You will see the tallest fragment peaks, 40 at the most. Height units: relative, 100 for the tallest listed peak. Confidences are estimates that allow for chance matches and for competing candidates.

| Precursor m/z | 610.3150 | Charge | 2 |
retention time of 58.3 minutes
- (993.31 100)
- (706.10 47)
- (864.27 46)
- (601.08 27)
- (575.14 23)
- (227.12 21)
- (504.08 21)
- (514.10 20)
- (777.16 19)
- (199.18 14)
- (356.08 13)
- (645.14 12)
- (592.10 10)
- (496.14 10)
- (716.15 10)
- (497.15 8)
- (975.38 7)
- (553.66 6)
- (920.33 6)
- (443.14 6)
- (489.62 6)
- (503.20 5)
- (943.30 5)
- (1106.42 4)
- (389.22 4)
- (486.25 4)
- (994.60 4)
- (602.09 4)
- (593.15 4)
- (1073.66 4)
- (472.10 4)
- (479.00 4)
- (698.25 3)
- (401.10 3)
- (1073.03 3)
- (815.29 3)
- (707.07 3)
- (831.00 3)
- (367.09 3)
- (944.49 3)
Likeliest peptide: LLESAMADLEK
Posterior probability: 0.99
Runners-up: none close
Modified residues: none; Precursor mass error: -0.9 ppm; Matched intensity: 83%; Bond coverage: 7 of 10; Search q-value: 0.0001; Order taken from the database: D8-K11
What each peak is:
504.08,y_4
575.14,y_5
706.10,y_6
777.16,y_7
864.27,y_8
993.31,y_9
1106.42,y_10
553.66,y_10++
227.12,b_2
356.08,b_3
443.14,b_4
514.10,b_5
645.14,b_6
716.15,b_7
975.38,y_9-H2O
496.14,b_5-H2O
698.25,b_7-H2O
199.18,a_2
601.08,prec-H2O++
707.07,y_6 isotope

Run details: The digesting enzyme was trypsin. Measured on Orbitrap Fusion Lumos (CID). Fragment tolerance: 0.5 m/z.